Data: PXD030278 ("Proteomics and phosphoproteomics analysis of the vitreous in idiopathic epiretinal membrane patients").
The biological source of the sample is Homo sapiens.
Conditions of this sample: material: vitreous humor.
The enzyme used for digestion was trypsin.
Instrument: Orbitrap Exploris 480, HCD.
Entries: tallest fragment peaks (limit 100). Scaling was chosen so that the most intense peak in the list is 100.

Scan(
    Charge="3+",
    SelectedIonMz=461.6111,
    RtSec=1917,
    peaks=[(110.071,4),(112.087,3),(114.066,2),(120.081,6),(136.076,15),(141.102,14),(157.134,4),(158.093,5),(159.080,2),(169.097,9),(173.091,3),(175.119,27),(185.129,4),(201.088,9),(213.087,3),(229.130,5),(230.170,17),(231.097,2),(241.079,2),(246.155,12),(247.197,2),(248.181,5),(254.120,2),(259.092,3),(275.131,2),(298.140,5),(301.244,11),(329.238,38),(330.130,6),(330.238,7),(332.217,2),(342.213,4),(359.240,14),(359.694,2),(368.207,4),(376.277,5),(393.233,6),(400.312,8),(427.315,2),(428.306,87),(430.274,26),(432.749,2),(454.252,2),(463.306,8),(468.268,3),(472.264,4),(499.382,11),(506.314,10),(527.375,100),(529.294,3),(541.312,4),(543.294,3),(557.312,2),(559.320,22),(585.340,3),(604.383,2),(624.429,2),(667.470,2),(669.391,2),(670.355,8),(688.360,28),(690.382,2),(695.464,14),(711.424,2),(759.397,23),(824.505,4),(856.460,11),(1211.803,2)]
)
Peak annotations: y1 (175.119), y2 (246.155), y3 (359.240), y4 (430.274), y5 (559.320), y6 (688.360), y7 (759.397), y8 (856.460), b1 (329.238), b2 (428.306), b3 (527.375), b4 (624.429), b5 (695.464), b6 (824.505), y1-NH3 (158.093), y2-NH3 (229.130), y3-NH3 (342.213), y5-H2O (541.312), y6-H2O (670.355), a1 (301.244), a2 (400.312), a3 (499.382), a5 (667.470), internal-PA-CO (141.102), internal-AL-CO (157.134), internal-PA (169.097), internal-AE-CO (173.091), internal-AL (185.129), internal-AE (201.088), internal-EE-CO (231.097), internal-EE (259.092), internal-PAE (298.140), internal-AEE (330.130), imm. R-NH3 (112.087), intact tag (230.170)
Interpretation: [TMT6plex]-VVVPAEEALAR [almost certain]
Molecular formula: C59[13C]4H108N15[15N]O18 | Error: -1.3 ppm | Intensity explained: 81% | Backbone bonds with an ion: 10 of 10 | Precursor neutral mass: 1381.811 Da | Termini: one end was not made by the enzyme